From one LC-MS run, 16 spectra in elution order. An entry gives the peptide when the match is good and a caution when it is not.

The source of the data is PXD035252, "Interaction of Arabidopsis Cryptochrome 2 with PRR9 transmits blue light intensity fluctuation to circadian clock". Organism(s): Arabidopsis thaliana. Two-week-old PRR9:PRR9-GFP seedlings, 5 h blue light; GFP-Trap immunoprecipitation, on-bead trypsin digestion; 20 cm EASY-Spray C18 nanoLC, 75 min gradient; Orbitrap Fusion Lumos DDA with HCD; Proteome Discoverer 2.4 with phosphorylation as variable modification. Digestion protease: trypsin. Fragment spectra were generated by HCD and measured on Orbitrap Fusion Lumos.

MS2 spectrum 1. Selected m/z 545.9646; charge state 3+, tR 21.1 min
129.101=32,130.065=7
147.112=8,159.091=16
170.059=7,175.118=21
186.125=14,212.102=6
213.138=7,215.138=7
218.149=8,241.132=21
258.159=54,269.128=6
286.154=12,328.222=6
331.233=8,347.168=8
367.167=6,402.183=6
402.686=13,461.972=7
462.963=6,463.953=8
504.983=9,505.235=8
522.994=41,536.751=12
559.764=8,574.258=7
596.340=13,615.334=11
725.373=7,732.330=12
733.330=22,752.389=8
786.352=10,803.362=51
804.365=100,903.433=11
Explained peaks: y1-H2O+ (129.10), b2+ (186.13), y10++ (596.34), y5+ (615.33), y6+ (752.39), y1+ (147.11), y12++ (725.37)
Assignment: GKEEPITKHPELEK at M+1, moderate

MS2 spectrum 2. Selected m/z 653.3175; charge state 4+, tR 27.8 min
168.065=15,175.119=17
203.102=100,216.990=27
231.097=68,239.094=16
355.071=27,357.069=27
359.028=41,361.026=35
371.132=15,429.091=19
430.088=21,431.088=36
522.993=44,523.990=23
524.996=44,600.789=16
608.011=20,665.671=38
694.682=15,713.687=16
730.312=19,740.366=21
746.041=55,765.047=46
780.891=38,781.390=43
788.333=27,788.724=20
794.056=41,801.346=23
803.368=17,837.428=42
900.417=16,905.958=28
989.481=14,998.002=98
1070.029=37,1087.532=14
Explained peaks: a2+ (203.10), y20++ (998.00), b2+ (231.10), y24+++ (765.05), y16++ M+1 (781.39), y17++ (837.43), y25+++ (794.06), y20+++ (665.67), y16++ (780.89), y22++ (1070.03), y18++ (905.96), y22+++ (713.69), y21+++ (694.68), y20-NH3++ (989.48)
Assignment: TESGPGSPSHLSNRPSSGGSVTRPSTA, high

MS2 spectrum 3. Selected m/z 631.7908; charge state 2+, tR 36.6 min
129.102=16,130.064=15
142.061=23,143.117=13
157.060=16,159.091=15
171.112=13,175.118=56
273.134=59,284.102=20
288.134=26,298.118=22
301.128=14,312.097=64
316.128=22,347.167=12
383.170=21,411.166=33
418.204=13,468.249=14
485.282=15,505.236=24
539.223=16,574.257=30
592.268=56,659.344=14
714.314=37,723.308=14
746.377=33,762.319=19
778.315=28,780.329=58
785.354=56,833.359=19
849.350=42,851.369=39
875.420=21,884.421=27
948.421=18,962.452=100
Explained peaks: y9+ (962.45), a2+ (273.13), y1+ (175.12), y7+ (746.38), y8+ (875.42), y4+ (485.28), W immonium (159.09), y6+ (659.34), b2+ (301.13)
Assignment: [Carbamidomethyl]-GWSESSSPNVR, low

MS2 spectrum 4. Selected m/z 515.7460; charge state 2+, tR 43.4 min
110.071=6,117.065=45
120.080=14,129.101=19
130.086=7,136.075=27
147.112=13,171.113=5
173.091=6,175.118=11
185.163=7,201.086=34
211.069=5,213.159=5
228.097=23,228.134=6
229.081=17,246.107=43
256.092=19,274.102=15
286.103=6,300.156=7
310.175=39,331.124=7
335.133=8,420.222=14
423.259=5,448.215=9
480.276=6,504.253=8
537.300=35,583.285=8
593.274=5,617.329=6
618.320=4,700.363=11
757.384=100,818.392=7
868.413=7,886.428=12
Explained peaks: y7+ (757.38), a1+ (117.07), a2+ (246.11), y2+ (310.18), y5+ (537.30), Y immonium (136.08), b2-H2O+ (256.09), y1-H2O+ (129.10), b2+ (274.10), y1+ (147.11), y8+ (886.43), y6+ (700.36), internal GYGG (335.13), y8-H2O+ (868.41), y1-NH3+ (130.09), b3+ (331.12), y4+ (480.28), internal GGL (228.13), y3+ (423.26), internal GL (171.11)
Assignment: [Carbamidomethyl]-SEGYGGLYK, high

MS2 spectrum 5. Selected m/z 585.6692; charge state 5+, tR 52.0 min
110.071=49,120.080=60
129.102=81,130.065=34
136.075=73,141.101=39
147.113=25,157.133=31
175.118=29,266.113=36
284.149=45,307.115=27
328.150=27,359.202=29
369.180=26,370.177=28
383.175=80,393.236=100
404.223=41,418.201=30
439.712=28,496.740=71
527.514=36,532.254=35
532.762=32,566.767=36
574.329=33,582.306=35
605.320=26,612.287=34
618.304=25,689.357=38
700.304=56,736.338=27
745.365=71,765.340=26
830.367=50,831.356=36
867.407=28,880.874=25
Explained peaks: b3+ (393.24), y1-H2O+ (129.10), b6++ (383.18), Y immonium (136.08), y5+ (745.37), b8++ (496.74), b2-NH3++ (120.08), y10++ (700.30), y12++ (830.37), H immonium (110.07), b10-H2O++ (566.77), y4+ (582.31), b9++ (532.25), b7++ (439.71), b6+ (765.34), b5+ (605.32), y1+ (147.11)
Assignment: RVHPDC[Carbamidomethyl]INASNPYHEC[Carbamidomethyl]VEYC[Carbamidomethyl]FKK at M+1, very high

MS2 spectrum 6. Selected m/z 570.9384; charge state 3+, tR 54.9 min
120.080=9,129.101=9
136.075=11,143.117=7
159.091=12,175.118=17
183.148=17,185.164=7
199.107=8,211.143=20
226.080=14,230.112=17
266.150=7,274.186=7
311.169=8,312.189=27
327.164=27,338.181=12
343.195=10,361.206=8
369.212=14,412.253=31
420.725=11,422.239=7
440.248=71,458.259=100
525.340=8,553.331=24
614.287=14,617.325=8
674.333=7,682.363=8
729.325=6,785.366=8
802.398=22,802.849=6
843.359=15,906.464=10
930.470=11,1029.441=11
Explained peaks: b4+ (553.33), y1+ (175.12), y6+ (843.36), y4+ (614.29), W immonium (159.09), y2+ (338.18), y7+ (1029.44), Y immonium (136.08), F immonium (120.08), b5+ (682.36), y5+ (729.33)
Assignment: [Carbamidomethyl]-KRNPEWNDFEYR, very low or KRNPE[Carbamidomethyl]WNDFEYR, very low

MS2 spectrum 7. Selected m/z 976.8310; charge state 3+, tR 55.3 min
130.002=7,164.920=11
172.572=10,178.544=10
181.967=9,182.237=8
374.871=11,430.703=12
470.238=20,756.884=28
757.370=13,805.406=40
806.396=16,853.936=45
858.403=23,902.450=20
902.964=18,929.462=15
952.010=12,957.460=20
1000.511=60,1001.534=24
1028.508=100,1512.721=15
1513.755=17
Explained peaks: b11+ (1028.51), a11+ (1000.51), y17++ (853.94), y16++ (805.41), y15++ (756.88), b9+ (858.40), b10+ (957.46), b10-H2O++ (470.24), y18++ (902.45), b16+ (1513.76)
Assignment: [Carbamidomethyl]-RVDAGGASSVAPPPPPPTNVESGGEEVAVK, very low

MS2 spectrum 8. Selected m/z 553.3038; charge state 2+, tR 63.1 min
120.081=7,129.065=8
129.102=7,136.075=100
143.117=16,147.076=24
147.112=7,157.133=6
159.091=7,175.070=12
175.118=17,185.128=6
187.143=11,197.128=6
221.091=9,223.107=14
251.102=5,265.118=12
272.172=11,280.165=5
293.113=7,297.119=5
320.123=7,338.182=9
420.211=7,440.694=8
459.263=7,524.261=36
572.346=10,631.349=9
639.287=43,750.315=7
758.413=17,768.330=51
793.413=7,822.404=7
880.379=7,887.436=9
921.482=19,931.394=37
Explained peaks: Y immonium (136.08), y8+ (921.48), y7+ (758.41), y1+ (175.12), y5+ (572.35), y4+ (459.26), a2+ (157.13), b2+ (185.13)
Assignment: LAYGEIINGR, very high

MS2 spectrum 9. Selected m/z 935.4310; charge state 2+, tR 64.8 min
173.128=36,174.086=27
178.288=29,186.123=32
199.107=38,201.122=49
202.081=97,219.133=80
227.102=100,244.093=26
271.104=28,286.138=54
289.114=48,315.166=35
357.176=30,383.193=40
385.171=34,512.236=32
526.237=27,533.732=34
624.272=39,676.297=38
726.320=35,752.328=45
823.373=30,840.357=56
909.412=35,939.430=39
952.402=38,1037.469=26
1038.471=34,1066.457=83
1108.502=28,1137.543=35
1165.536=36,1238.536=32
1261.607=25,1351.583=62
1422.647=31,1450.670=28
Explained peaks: y2+ (219.13), b12+ (1351.58), b3+ (286.14), y2-H2O+ (201.12), internal SNS (289.11), b4+ (383.19), internal PEPYH (624.27), b12++ (676.30), internal PYHQAE (726.32), b8+ (909.41), y3-H2O+ (315.17), b5+ (512.24), internal SNS-H2O (271.10), b13+ (1450.67), b10+ (1108.50), internal PYHQ (526.24), b9+ (1037.47)
Assignment: LGDPEPYHQAENVSNSL, very high

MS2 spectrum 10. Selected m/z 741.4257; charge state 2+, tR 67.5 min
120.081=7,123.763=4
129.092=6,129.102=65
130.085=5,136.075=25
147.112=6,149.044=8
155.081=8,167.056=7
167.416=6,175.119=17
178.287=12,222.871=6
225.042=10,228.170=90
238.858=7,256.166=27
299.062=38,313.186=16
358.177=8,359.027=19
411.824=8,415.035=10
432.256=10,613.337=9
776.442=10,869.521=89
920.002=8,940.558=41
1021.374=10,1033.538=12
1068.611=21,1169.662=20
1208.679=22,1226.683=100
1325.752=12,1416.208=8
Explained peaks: y12+ (1226.68), a2+ (228.17), y8+ (869.52), a1+ (129.10), y9+ (940.56), b2+ (256.17), y12-H2O+ (1208.68), y10+ (1068.61), y11+ (1169.66), y1+ (175.12), b3+ (313.19), y13+ (1325.75), y4+ (432.26)
Assignment: [Carbamidomethyl]-VVGTQAPVQLGSLR, moderate

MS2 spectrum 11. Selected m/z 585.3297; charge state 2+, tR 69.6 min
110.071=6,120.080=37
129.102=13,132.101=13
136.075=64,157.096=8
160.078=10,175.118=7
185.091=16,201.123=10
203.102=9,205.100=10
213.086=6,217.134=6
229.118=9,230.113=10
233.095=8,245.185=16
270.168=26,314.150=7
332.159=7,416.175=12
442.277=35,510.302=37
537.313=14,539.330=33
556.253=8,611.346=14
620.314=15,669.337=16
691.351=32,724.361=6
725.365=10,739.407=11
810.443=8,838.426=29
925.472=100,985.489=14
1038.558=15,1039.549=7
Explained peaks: b10+ (925.47), b6+ (510.30), y2+ (245.19), b11+ (1038.56), b7+ (611.35), y1+ (132.10), internal TQAD (416.18), b8+ (739.41), b9+ (810.44)
Assignment: KGGPGITQADLL, very high

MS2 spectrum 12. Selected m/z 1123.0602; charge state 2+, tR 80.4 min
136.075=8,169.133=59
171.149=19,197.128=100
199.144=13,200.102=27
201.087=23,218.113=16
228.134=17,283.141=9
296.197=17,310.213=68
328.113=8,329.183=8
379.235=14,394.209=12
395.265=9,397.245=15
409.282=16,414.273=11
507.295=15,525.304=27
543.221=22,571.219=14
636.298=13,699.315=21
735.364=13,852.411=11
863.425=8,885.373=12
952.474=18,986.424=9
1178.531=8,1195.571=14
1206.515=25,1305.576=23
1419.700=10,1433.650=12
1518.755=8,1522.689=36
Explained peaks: internal PVL (310.21), y14+ (1522.69), internal PVLSQ (525.30), y2-H2O+ (200.10), y2-NH3+ (201.09), a2+ (171.15), y9+ (952.47), b3+ (296.20), internal VPVL (409.28), y2+ (218.11), internal PVLS (397.25), internal PDDGW (571.22), y11+ (1195.57), b2+ (199.14), b4+ (395.27), internal PDD (328.11), Y immonium (136.08), internal LSQ (329.18)
Assignment: VVPVLSQPDDGWKGETGYVQA, high

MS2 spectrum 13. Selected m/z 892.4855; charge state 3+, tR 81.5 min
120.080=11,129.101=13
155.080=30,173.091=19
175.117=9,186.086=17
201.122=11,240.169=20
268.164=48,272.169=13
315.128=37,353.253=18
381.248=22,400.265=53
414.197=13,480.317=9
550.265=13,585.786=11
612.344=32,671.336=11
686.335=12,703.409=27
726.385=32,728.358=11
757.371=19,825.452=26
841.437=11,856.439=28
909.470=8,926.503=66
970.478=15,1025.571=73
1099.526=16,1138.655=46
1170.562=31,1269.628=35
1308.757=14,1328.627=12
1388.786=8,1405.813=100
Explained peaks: y13+ (1405.81), y9+ (1025.57), y8+ (926.50), y3+ (400.27), internal AVP (268.16), y10+ (1138.66), b3+ (315.13), b12+ (1269.63), y5+ (612.34), y6+ (726.39), b11+ (1170.56), internal PG (155.08), y13++ (703.41), y7+ (825.45), internal PGII (381.25), b2+ (186.09), b10+ (1099.53), b9+ (970.48), y12+ (1308.76), y2+ (272.17), b4+ (414.20), b10++ (550.27), b6+ (671.34), internal VT (201.12), b8+ (841.44), b7+ (728.36), b11++ (585.79), internal PGIIV (480.32), y1+ (175.12), y13-NH3+ (1388.79), y8-NH3+ (909.47)
Assignment: ANEVKEGLEEAVPGIIVTVNPDKPR at M+1, very high

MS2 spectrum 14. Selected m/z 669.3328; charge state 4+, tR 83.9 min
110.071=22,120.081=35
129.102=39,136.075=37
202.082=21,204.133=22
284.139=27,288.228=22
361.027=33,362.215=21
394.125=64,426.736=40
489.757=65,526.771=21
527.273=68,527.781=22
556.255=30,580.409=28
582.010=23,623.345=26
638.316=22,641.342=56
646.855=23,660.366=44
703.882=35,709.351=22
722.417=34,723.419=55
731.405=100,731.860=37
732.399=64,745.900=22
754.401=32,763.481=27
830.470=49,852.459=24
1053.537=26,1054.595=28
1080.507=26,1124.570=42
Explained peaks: no assignments
Assignment: no confident match

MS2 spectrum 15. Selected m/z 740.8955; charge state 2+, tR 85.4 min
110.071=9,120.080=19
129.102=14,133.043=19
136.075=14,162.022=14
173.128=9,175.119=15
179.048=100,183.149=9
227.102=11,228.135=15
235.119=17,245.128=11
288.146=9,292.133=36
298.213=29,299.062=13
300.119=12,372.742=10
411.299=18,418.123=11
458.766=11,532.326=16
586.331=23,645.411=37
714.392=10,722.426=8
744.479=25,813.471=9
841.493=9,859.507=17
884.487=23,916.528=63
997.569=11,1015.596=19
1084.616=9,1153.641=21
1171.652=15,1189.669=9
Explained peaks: y1+ (179.05), b9+ (916.53), b6+ (645.41), y2+ (292.13), internal ALL (298.21), b7+ (744.48), b12-H2O++ (586.33), C(cam) immonium (133.04), b10+ (1015.60), internal ALLL (411.30), b2+ (235.12), b8+ (859.51), b5+ (532.33), b12-H2O+ (1171.65), b9++ (458.77), b7++ (372.74), b3-H2O+ (288.15), b8-H2O+ (841.49), H immonium (110.07), b12+ (1189.67), b11-H2O+ (1084.62)
Assignment: HPALLLVDGVSSIC[Carbamidomethyl], very high

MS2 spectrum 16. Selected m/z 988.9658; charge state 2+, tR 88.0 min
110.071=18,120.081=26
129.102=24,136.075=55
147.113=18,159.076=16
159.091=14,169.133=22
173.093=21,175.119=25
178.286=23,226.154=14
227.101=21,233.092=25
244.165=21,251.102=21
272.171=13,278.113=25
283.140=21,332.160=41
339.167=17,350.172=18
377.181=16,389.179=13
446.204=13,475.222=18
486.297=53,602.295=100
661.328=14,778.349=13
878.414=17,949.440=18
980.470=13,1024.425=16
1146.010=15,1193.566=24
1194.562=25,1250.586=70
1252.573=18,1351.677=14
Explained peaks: y5+ (602.30), y11+ (1250.59), Y immonium (136.08), b3-H2O+ (332.16), F immonium (120.08), b2-H2O+ (233.09), internal YN (278.11), y10+ M+1 (1194.56), y1-H2O+ (129.10), y10+ (1193.57), internal EP (227.10), b2+ (251.10), y2+ (244.17), y1+ (147.11), y8+ (949.44), b3+ (350.17), y8++ (475.22), y7+ (878.41), internal VYN (377.18), y2-H2O+ (226.15)
Assignment: YSVYNVGPFAFEPTC[Carbamidomethyl]PK at M+1, very high